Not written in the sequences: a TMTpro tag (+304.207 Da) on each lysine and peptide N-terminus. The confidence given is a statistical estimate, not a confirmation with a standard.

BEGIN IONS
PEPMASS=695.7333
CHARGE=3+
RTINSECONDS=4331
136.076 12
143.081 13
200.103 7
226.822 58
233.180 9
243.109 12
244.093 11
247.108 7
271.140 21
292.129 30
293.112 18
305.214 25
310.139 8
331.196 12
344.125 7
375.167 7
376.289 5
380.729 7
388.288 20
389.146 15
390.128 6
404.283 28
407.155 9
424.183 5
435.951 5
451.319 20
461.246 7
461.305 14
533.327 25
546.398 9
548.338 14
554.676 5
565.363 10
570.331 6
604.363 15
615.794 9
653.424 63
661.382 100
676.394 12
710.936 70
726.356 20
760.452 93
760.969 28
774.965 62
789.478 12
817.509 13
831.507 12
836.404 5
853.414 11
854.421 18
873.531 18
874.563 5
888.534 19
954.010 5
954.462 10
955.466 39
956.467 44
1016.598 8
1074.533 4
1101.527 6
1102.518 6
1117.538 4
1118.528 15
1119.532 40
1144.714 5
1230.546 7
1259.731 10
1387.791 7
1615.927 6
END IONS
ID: VEAGVIKDQLNQY
Posterior probability: 0.99
Monoisotopic mass: 2084.1763 Da; Precursor mass error: +0.8 ppm; Backbone bonds with an ion: 11 of 12; Precursor neutral mass: 2084.178 Da; Cleavage: one end was not made by the enzyme
Fragment annotation: {"b4": 661.382, "b5": 760.452, "b8^2": 710.936, "b7^2": 653.424, "b9^2": 774.965, "y2-H2O": 292.129, "b1": 404.283, "intact tag": 305.214, "b2": 533.327, "b11^2": 888.534, "y2-NH3": 293.112, "b6": 873.531, "b3": 604.363, "int. KD": 548.338, "b10^2": 831.507, "int. NQ": 243.109, "int. IKDQ": 789.478, "int. KDQ": 676.394, "Y immonium": 136.076, "int. DQ": 244.093, "y3-NH3": 407.155, "y2": 310.139, "a1": 376.289, "y3": 424.183}

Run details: For digestion, trypsin was used. MS/MS acquired on Orbitrap Fusion Lumos.